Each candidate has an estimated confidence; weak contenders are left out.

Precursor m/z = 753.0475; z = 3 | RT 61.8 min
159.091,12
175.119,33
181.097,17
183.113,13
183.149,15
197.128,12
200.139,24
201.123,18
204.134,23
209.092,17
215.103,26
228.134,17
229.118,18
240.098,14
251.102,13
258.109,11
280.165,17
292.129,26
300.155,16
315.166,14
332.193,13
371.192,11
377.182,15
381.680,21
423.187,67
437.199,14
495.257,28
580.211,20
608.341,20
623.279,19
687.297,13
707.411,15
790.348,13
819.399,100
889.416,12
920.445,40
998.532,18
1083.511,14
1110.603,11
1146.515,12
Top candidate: M(+15.99)GVEM(+15.99)PIVEQIYQVLYQGK
Confidence: 99%
Modifications: oxidation on M1 and oxidation on M5
Formula: C101H161N23O31S2
Monoisotopic mass: 2256.1170 Da
Cleavages seen: 10 of 18
Measured neutral mass: 2256.121 Da
Ions assigned: [(204.13, "y2"), (332.19, "y3"), (495.26, "y4"), (608.34, "y5"), (707.41, "y6"), (998.53, "y8"), (580.21, "b5"), (790.35, "b7"), (889.42, "b8"), (1146.52, "b10"), (315.17, "y3-17"), (371.19, "internal EQI")]

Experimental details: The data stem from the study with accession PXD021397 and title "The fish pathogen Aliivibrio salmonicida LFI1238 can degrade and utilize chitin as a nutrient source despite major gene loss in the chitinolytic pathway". Sample from Aliivibrio salmonicida LFI1238. Conditions of this sample: strain: LFI1238; medium: minimal medium with 1% beta-chitin as sole carbon source; time: mid-exponential phase. Enzymatic digestion was performed using trypsin. The instrument was Q Exactive, and the fragmentation method was HCD.